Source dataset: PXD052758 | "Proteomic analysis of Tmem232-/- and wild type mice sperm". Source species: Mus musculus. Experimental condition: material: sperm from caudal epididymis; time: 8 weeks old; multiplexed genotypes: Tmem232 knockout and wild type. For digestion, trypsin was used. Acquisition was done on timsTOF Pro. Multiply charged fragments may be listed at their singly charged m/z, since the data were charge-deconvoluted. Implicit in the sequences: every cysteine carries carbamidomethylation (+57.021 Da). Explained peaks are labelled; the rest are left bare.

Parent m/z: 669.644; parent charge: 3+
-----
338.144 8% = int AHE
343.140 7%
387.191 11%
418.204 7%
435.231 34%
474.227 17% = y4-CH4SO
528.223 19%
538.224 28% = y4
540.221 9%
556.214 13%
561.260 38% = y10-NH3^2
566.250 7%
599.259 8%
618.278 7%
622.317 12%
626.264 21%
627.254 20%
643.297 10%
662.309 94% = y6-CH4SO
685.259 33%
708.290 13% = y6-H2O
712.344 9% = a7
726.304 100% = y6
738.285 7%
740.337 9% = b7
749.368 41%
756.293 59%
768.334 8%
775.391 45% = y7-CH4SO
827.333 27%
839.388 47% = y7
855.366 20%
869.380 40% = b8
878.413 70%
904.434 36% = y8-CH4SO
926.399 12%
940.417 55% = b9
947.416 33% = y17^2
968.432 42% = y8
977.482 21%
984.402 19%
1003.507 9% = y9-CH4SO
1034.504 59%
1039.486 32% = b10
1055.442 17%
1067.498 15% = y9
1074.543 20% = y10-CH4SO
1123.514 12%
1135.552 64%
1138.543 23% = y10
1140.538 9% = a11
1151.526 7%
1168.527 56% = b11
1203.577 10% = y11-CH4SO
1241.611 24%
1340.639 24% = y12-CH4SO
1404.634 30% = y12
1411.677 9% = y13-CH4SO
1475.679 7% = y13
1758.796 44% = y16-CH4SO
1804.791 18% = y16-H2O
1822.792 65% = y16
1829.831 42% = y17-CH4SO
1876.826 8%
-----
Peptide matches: {"IASEMAHEAVELTSSEM[+15.9949]R": "firm, 99%"}
Calculated monoisotopic mass: 2005.9085 Da; Intensity explained: 60%; Order taken from the database: S3-M5, T13-S14, S15-R18